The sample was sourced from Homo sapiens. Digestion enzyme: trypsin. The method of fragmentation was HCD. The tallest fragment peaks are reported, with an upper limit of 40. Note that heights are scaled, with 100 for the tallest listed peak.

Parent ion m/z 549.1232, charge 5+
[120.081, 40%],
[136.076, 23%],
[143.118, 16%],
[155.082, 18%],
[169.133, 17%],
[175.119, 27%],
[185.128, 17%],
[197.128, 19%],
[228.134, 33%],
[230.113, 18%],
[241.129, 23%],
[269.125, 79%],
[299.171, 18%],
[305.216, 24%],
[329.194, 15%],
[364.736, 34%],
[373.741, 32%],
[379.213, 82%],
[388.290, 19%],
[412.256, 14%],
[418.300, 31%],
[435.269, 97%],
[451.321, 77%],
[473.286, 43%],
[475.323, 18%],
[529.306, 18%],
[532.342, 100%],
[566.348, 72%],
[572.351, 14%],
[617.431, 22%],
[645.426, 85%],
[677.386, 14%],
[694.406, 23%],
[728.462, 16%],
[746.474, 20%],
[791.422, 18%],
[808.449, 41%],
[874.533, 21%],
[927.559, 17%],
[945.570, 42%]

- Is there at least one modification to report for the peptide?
  Yes. What should be reported: a TMTpro tag on the N-terminus and a TMTpro tag on K21.

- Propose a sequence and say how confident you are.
  (tmtpro)-LGGLTQAPGNPVLAVQINQDK(tmtpro) (99%)

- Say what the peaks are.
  [(451.321, "y1"), (566.348, "y2"), (694.406, "y3"), (808.449, "y4"), (418.300, "b1"), (475.323, "b2"), (532.342, "b3"), (645.426, "b4"), (746.474, "b5"), (874.533, "b6"), (945.570, "b7"), (677.386, "y3-NH3"), (791.422, "y4-NH3"), (728.462, "b5-H2O"), (927.559, "b7-H2O"), (617.431, "a4"), (155.082, "PG internal"), (169.133, "PV-CO internal"), (185.128, "LA internal"), (197.128, "PV internal"), (228.134, "VQ internal"), (230.113, "TQ internal"), (269.125, "PGN internal"), (299.171, "AVQ internal"), (412.256, "LAVQ internal"), (305.216, "whole tag")]

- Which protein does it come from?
  Splicing factor U2AF 65 kDa subunit (U2AF2, P26368), residues 175 to 195.

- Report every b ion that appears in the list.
  b1, b2, b3, b4, b5, b6 and b7.

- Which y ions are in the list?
  y1, y2, y3 and y4.

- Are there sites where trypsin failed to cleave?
  None present.